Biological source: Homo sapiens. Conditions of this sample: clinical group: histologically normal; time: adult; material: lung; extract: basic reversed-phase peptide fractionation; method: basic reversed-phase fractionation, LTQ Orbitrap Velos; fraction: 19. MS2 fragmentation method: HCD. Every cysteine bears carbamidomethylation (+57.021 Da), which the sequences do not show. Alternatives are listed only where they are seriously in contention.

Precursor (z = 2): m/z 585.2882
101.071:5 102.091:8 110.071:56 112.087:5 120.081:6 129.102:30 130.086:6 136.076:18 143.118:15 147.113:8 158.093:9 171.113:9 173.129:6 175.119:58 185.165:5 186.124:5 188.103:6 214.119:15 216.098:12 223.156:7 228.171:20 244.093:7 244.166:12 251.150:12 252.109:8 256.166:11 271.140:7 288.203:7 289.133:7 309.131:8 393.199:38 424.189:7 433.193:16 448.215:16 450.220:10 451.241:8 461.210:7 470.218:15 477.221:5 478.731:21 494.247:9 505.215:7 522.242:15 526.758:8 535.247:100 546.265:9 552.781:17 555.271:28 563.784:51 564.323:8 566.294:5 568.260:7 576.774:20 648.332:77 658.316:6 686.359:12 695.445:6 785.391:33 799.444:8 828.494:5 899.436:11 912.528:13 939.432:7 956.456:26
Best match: (+43.01)-GLGNHLSGSER, 99%
Formula: C46H76N18O18 | Mass error: +2.9 ppm | Explained intensity: 62% | Measured neutral mass: 1168.562 Da
Ion assignments:
- H immonium, 110.071
- R-NH3 immonium, 112.087
- internal LG-CO, 143.118
- y1-NH3, 158.093
- internal LG, 171.113
- y1, 175.119
- a2, 186.124
- b2, 214.119
- internal HL-CO, 223.156
- internal HL, 251.150
- internal NH, 252.109
- b3, 271.140
- internal GNH, 309.131
- y7++, 393.199
- y4, 448.215
- y8++, 450.220
- y9-NH3++, 470.218
- y9++, 478.731
- a5, 494.247
- b5-NH3, 505.215
- b5, 522.242
- y10-NH3++, 526.758
- y5, 535.247
- parent-NH3++, 576.774
- y6, 648.332
- y7, 785.391
- y8, 899.436
- y9-NH3, 939.432
- y9, 956.456